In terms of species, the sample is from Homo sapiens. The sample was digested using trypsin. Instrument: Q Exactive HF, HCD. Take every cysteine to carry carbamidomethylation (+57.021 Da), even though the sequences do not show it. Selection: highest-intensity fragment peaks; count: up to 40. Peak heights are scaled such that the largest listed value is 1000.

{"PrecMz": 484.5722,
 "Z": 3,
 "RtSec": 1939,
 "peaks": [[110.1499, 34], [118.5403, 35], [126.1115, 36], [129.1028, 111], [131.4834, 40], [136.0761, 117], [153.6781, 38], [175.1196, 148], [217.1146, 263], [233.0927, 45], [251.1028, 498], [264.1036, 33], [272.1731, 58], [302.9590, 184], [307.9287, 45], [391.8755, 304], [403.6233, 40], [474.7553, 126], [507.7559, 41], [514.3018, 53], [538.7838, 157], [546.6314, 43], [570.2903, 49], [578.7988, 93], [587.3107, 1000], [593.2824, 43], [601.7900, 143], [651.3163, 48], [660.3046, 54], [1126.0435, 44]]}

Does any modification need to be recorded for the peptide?
No modifications to list.

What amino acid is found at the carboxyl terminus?
Arginine, written R.

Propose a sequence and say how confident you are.
DYPQYRDNKPR (0.99)

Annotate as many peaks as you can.
136.0761 = immonium Y; 175.1196 = y1; 251.1028 = a2; 272.1731 = y2; 391.8755 = y9+++; 474.7553 = y7++; 538.7838 = y8++; 578.7988 = y9-NH3++; 587.3107 = y9++